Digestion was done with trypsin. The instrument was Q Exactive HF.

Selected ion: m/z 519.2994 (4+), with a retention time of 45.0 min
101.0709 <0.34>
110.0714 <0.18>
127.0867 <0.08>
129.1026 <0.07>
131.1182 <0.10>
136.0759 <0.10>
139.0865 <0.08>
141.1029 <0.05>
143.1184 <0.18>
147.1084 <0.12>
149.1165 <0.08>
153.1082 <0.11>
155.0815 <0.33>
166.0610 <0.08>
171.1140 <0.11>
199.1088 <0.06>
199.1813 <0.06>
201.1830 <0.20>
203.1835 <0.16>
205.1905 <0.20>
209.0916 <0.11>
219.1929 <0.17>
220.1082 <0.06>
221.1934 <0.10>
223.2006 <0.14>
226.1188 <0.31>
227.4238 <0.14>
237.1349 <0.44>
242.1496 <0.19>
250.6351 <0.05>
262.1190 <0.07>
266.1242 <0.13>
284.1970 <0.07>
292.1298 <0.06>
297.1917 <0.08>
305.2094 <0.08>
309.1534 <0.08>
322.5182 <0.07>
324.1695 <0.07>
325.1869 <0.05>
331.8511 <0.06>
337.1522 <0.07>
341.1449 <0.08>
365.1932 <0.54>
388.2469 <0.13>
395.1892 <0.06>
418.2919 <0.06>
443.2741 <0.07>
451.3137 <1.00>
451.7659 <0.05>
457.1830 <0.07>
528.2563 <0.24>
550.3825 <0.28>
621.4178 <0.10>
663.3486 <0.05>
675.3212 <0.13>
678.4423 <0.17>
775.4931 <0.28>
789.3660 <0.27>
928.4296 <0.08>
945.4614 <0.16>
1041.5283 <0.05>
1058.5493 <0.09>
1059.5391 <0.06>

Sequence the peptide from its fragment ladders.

The neutral mass is 2073.168 Da for the 4+ precursor at m/z 519.2994.

From the C-terminus, the y series, with water plus one proton (19.018) as its origin:
y1 451.3137: +432.2959 = K(+304.21)
y2 550.3825: +99.0688 = V
y3 621.4178: +71.0353 = A
y4 678.4423: +57.0245 = G
y5 775.4931: +97.0508 = P
Going from the last y ion to the whole peptide (MH+): 1298.68 = a gap, left open

b series, N-terminal residue first, counted from a proton (1.007):
b2 237.1349: +236.1276 = a gap that fits H + V (order open)
b3 365.1932: +128.0583 = Q
b4 528.2563: +163.0631 = Y
b5 675.3212: +147.0649 = F
b6 789.3660: +114.0448 = N
b? 945.4614: +156.0954 = a gap that fits R, or G + V (order open)
b? 1058.5493: +113.0879 = L/I

The complement of y 775.4931 lies 241.14 from b 1058.5493: a gap that fits L/I + Q (order open)

That gives [236.1276]QYFN[156.0954]L[241.14]PGAVK[+304.2054]; these steps do not settle the rest. L stands for leucine or isoleucine, which have the same mass.

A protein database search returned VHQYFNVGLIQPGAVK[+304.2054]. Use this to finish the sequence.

The gap of 236.1276 is VH, calculated 236.127.
The gap of 156.0954 is VG, calculated 156.090.
The gap of 241.14 is IQ, calculated 241.143.
Total: 2073.168 Da calculated, 2073.168 Da from the precursor.

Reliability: confident, 99%
Labelled peaks:
m/z 101.0709: immonium Q
m/z 110.0714: immonium H
m/z 127.0867: int(PG-28)
m/z 136.0759: immonium Y
m/z 143.1184: int(GL-28)
m/z 155.0815: int(PG)
m/z 171.1140: int(GL)
m/z 226.1188: int(QP)
m/z 237.1349: b2
m/z 242.1496: int(IQ)
m/z 262.1190: int(FN)
m/z 266.1242: int(HQ)
m/z 284.1970: int(GLI)
m/z 292.1298: int(QY)
m/z 305.2094: intact tag
m/z 325.1869: int(PGAV)
m/z 365.1932: b3
m/z 388.2469: y5^2
m/z 395.1892: b6^2
m/z 451.3137: y1
m/z 528.2563: b4
m/z 550.3825: y2
m/z 621.4178: y3
m/z 675.3212: b5
m/z 678.4423: y4
m/z 775.4931: y5
m/z 789.3660: b6
m/z 928.4296: b8-17
m/z 945.4614: b8
m/z 1041.5283: b9-17
m/z 1058.5493: b9